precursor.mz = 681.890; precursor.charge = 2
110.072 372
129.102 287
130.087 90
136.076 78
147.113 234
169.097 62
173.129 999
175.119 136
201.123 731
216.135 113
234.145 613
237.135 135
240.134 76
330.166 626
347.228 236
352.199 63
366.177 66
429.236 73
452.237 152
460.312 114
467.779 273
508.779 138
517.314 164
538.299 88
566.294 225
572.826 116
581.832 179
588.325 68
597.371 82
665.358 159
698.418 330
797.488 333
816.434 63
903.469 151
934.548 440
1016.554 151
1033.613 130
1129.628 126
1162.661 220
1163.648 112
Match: TVEVHVTHLLSK, 0.99
Elemental formula: C61H103N17O18; Explained intensity: 93%; Bonds covered: 10 of 11; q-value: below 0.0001; From protein: Transcriptional regulator, LuxR family (MXAN_6889, Q1CX69); Location: 347-358; Order not fixed by the main ion series: T1-V2
Peak labels: 110.07 -> imm(H); 129.10 -> y1-H2O; 130.09 -> y1-NH3; 147.11 -> y1; 173.13 -> a2; 201.12 -> b2; 216.14 -> y2-H2O; 234.15 -> y2; 237.14 -> VH internal; 330.17 -> b3; 347.23 -> y3; 352.20 -> THL internal; 366.18 -> EVH internal; 429.24 -> b4; 452.24 -> b8 2+; 460.31 -> y4; 467.78 -> y8 2+; 508.78 -> b9 2+; 517.31 -> y9 2+; 538.30 -> a5; 566.29 -> b5; 572.83 -> y10-H2O 2+; 581.83 -> y10 2+; 597.37 -> y5; 665.36 -> b6; 698.42 -> y6; 797.49 -> y7; 903.47 -> b8; 934.55 -> y8; 1016.55 -> b9; 1033.61 -> y9; 1129.63 -> b10; 1162.66 -> y10

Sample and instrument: The biological source of the sample is Myxococcus xanthus DK 1622. Sample details: strain: DK1622 derivative. Cleavage enzyme: trypsin. The instrument was Q Exactive.